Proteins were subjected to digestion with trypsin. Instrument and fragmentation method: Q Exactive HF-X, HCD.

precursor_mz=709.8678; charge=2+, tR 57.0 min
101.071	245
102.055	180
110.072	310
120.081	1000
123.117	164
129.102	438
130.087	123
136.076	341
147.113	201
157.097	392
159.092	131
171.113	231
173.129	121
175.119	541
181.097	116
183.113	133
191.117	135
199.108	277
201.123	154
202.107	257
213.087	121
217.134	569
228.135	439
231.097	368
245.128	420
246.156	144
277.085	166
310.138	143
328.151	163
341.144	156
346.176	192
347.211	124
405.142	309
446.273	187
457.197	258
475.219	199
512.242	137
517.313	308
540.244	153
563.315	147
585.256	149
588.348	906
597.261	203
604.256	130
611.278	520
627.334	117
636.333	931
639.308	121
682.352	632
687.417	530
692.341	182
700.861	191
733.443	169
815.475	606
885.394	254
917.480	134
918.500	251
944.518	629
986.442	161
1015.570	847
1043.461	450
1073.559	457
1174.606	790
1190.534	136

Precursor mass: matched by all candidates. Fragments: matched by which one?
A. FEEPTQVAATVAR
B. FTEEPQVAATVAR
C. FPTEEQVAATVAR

C. b and y ions matched in the spectrum: 9 for A, 9 for B and 14 for C.

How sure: 0.99
Peak identities: 175.119: y1 | 246.156: y2 | 446.273: y4 | 517.313: y5 | 588.348: y6 | 687.417: y7 | 815.475: y8 | 944.518: y9 | 1073.559: y10 | 1174.606: y11 | 636.333: y12^2 | 245.128: b2 | 346.176: b3 | 475.219: b4 | 627.334: y12-H2O^2 | 885.394: b8-NH3 | 217.134: a2 | 700.861: prec-H2O^2 | 171.113: internal-VA | 173.129: internal-TV-CO | 181.097: internal-PT-H2O | 183.113: internal-TV-H2O | 199.108: internal-PT | 201.123: internal-TV | 213.087: internal-TE-H2O | 228.135: internal-QV | 231.097: internal-TE | 310.138: internal-PTE-H2O | 328.151: internal-PTE | 457.197: internal-PTEE | 585.256: internal-PTEEQ | 101.071: imm. Q | 102.055: imm. E | 120.081: imm. F